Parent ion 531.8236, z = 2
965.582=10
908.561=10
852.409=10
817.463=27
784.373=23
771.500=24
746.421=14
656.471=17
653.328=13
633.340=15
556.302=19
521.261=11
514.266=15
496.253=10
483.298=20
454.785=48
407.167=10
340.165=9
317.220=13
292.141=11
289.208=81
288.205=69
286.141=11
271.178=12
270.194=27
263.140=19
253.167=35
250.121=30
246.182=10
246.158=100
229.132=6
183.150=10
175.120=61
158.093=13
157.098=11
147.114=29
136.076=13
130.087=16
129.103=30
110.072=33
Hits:
- PGHDLLLAVK - 99%
Modifications: none; Chemical formula: C49H83N13O13; Theoretical neutral mass: 1061.6233 Da; Protein: Exocyst complex component 1 (EXOC1, Q9NV70); Location: 321-330; Protein's organism: Homo sapiens; Measured neutral mass: 1061.633 Da
Peaks accounted for: y1 +K at 147.114, y2 +V at 246.182, y3 +A at 317.220, y6 +LLL at 656.471, y7 +D at 771.500, y8 +H at 908.561, y8^2 at 454.785, y9 +G at 965.582, y9^2 at 483.298, b3 +PGH at 292.141, b4 +D at 407.167, b6 +LL at 633.340, b7 +L at 746.421, b8 +A at 817.463, y1-H2O at 129.103, y1-NH3 at 130.087, Imm-H at 110.072

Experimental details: Sample organism: Homo sapiens. Digest: trypsin. Fragmentation mode: HCD.